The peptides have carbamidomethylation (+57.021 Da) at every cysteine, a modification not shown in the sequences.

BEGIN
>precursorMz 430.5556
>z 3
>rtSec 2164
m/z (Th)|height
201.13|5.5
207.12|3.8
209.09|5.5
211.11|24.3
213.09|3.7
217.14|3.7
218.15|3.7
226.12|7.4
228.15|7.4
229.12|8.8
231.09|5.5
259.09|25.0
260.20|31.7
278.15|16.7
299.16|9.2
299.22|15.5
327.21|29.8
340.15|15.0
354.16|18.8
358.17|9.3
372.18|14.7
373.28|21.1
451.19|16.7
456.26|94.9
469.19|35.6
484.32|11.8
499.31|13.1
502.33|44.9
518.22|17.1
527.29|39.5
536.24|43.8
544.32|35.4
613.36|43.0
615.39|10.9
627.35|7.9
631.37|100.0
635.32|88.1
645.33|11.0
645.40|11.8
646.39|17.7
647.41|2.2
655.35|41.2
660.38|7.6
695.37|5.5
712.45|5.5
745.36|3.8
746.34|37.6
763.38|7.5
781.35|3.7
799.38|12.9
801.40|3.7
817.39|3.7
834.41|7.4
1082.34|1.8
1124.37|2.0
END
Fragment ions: 278.15 y2 | 536.24 y4 | 635.32 y5 | 763.38 y6 | 834.41 y7 | 327.21 b3 | 456.26 b4 | 527.29 b5 | 655.35 b6 | 518.22 y4-H2O | 745.36 y6-H2O | 746.34 y6-NH3 | 817.39 y7-NH3 | 299.22 a3 | 645.33 parent++ | 211.11 int VE-H2O | 229.12 int VE | 259.09 int EE
Best match: RGLEAQVEEMK (firm, 99%)
Modified residues: none; Share of listed intensity explained: 48%; Bonds covered: 6 of 10; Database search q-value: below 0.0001; Measured neutral mass: 1288.645 Da; Order taken from the database: R1-L3, M10-K11

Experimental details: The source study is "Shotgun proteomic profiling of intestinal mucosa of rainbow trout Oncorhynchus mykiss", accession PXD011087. The material is from Oncorhynchus mykiss. Recorded for this sample: material: posterior intestinal mucosa; treatment: Yersinia ruckeri biotype 2 (A7959-11) bath exposure; time: 3 days post exposure; extract: FASP tryptic digest. The enzyme used for digestion was trypsin. Spectrometer: TripleTOF 5600.